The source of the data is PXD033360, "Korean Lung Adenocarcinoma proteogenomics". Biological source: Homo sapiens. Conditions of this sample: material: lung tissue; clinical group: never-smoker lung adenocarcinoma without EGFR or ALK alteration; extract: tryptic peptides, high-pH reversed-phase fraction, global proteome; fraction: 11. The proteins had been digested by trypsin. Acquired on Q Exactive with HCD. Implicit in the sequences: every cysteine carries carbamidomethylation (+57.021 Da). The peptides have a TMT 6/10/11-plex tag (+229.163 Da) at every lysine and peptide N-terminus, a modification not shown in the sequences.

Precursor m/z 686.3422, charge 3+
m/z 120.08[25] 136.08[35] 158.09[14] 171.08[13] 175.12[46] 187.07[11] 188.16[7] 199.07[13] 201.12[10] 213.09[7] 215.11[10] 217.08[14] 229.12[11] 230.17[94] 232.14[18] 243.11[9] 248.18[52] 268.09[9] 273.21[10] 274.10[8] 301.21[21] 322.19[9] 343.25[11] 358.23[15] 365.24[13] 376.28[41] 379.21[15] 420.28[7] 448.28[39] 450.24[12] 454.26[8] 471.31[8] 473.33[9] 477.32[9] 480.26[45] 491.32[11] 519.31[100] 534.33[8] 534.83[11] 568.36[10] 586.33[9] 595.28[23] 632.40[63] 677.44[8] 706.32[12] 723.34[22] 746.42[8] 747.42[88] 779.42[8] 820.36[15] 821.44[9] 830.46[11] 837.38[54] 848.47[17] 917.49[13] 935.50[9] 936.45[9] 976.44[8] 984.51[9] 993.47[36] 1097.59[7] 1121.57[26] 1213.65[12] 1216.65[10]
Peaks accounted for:
- y1 +R, 175.12
- y2 +G, 232.14
- y3 +F, 379.21
- y4 +T, 480.26
- y5 +D, 595.28
- y6 +Q, 723.34
- y7 +N, 837.38
- y8 +V, 936.45
- y9 +G, 993.47
- b1 +A, 301.21
- b2 +F, 448.28
- b3 +A, 519.31
- b4 +L, 632.40
- b5 +D, 747.42
- b6 +T, 848.47
- b7 +S, 935.50
- b9 +EG, 1121.57
- y1-NH3, 158.09
- y2-NH3, 215.11
- y6-NH3, 706.32
- y7-NH3, 820.36
- y9-NH3, 976.44
- b6-H2O, 830.46
- b7-H2O, 917.49
- a1, 273.21
- a2, 420.28
- a3, 491.32
- EG internal, 187.07
- DT-H2O internal, 199.07
- LD-CO internal, 201.12
- DT internal, 217.08
- LD internal, 229.12
- NQ internal, 243.11
- SEG internal, 274.10
- imm(F), 120.08
- cleaved tag, 230.17
Best match: AFALDTSEGVNQDTFGR - confident, 99%
Mods: only the fixed ones
Precursor error: -0.8 ppm
Bond coverage: 16 of 16
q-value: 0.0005
Taxon: Homo sapiens
Observed mass: 2056.005 Da
Stretches of unproven order: none